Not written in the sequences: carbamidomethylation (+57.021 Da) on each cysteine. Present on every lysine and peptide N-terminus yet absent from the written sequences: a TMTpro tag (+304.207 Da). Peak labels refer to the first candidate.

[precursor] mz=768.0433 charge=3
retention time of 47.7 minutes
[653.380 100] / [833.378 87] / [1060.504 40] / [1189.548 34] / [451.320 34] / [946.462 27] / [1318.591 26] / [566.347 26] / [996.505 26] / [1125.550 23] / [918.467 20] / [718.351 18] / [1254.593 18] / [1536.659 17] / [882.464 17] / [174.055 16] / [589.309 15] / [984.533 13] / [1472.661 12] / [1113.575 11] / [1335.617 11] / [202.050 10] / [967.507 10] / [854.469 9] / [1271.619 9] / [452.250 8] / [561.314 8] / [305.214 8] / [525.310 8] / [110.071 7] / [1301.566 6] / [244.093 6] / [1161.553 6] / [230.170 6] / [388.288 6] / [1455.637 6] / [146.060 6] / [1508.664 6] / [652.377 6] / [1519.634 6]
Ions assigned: y1 (451.32) | y2 (566.35) | y3 (653.38) | y5 (984.53) | y6 (1113.58) | b1 (452.25) | b2 (589.31) | b3 (718.35) | b4 (833.38) | b5 (946.46) | b6 (1060.50) | b7 (1189.55) | b8 (1318.59) | b9 (1536.66) | y5-NH3 (967.51) | b2-CH4SO (525.31) | b5-CH4SO (882.46) | b6-CH4SO (996.51) | b7-CH4SO (1125.55) | b8-CH4SO (1254.59) | b8-NH3 (1301.57) | b9-CH4SO (1472.66) | b9-NH3 (1519.63) | a2 (561.31) | a5 (918.47) | a7 (1161.55) | a9 (1508.66) | int NE (244.09) | imm. H (110.07) | intact tag (305.21)
Candidate: M(+15.99)HEDINEEW(+31.99)ISDK (90%)
Chemical formula: C86[13C]14H154N20[15N]4O35S | Error: +0.0 ppm | Intensity explained: 88% | Bond coverage: 12 of 12 | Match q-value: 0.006 | Protein: NADH-ubiquinone oxidoreductase 75 kDa subunit, mitochondrial (Ndufs1, Q66HF1) | Protein positions: 277-289 | Taxon: Rattus norvegicus | Measured neutral mass: 2301.108 Da | Residues the ladder does not order: none

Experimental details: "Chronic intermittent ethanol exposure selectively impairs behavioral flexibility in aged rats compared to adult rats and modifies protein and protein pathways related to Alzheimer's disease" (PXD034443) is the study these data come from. Source species: Rattus norvegicus. Conditions of this sample: material: hippocampus; time: young adult (8 weeks old at start); tmt mix: ethanol gavage and water gavage rats; fraction: 14. The digest was prepared with trypsin. Spectra were acquired on Q Exactive HF.